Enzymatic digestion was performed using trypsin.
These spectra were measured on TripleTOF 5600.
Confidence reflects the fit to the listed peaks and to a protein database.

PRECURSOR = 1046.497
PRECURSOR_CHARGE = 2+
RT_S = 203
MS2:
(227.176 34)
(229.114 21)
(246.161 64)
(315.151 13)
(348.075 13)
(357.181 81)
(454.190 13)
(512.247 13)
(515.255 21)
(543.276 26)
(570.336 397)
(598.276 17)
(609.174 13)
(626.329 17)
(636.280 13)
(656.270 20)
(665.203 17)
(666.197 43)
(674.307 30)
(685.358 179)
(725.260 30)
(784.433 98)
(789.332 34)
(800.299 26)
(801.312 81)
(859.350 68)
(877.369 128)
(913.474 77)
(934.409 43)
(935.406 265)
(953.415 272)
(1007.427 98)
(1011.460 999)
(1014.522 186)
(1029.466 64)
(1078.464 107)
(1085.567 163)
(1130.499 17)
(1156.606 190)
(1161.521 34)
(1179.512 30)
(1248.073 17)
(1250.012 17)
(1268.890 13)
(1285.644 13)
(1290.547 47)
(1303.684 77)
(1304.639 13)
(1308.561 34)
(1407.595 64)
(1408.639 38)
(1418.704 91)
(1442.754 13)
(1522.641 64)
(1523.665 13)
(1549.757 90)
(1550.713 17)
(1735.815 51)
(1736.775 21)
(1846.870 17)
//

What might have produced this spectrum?
VEQWMDFAATEVDPNIAR
Conf.: very strong

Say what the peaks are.
ion	m/z
b2+	229.11
y2+	246.16
b3+	357.18
y10++	543.28
y5+	570.34
b5+	674.31
y6+	685.36
y7+	784.43
b6+	789.33
y8+	913.47
b8+	1007.43
y9+	1014.52
b9+	1078.46
y10+	1085.57
y11+	1156.61
b10-H2O+	1161.52
b10+	1179.51
y12-H2O+	1285.64
b11-H2O+	1290.55
y12+	1303.68
b11+	1308.56
y13+	1418.70
b13+	1522.64
y14+	1549.76
y15+	1735.82
y16-NH3+	1846.87

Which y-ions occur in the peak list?
y2, y5, y6, y7, y8, y9, y10, y11, y12, y13, y14 and y15.